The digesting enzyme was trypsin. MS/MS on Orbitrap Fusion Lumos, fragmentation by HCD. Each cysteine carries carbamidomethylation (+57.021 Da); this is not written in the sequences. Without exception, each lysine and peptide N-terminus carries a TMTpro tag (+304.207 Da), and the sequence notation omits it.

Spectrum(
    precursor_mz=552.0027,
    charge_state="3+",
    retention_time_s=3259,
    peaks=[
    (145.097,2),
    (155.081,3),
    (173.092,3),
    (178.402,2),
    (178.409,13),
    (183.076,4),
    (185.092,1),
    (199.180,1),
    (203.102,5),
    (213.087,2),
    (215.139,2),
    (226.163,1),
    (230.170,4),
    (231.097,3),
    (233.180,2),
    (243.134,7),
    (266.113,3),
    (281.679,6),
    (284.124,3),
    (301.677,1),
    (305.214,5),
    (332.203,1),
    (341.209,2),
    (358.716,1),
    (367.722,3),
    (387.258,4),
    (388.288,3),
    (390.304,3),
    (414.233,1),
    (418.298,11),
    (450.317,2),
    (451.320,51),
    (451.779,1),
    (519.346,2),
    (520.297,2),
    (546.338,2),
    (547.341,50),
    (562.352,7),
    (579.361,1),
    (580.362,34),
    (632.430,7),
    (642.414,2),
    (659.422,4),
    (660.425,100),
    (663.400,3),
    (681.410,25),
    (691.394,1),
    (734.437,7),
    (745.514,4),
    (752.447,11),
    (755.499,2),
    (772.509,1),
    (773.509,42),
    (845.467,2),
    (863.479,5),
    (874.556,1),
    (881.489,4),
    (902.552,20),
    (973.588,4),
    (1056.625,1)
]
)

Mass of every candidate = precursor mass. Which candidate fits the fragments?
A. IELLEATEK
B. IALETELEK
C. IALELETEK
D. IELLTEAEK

Result: A, IELLEATEK. Per candidate, the matched b and y ions number 13 for A, 4 for B, 7 for C and 9 for D.

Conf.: 0.99
Annotation: 145.097 = int. AT-CO, 155.081 = int. AT-H2O, 173.092 = int. AT, 203.102 = int. TE-CO, 213.087 = int. TE-H2O, 215.139 = int. EL-CO, 226.163 = y1++, 231.097 = int. TE, 243.134 = int. EL, 281.679 = y2-H2O++, 305.214 = intact tag, 332.203 = y3-H2O++, 341.209 = y3++, 367.722 = y4-H2O++, 390.304 = a1, 418.298 = b1, 451.320 = y1, 519.346 = a2, 547.341 = b2, 562.352 = y2-H2O, 580.362 = y2, 632.430 = a3, 642.414 = b3-H2O, 660.425 = b3, 663.400 = y3-H2O, 681.410 = y3, 734.437 = y4-H2O, 745.514 = a4, 752.447 = y4, 755.499 = b4-H2O, 773.509 = b4, 863.479 = y5-H2O, 874.556 = a5, 881.489 = y5, 902.552 = b5, 973.588 = b6, 1056.625 = b7-H2O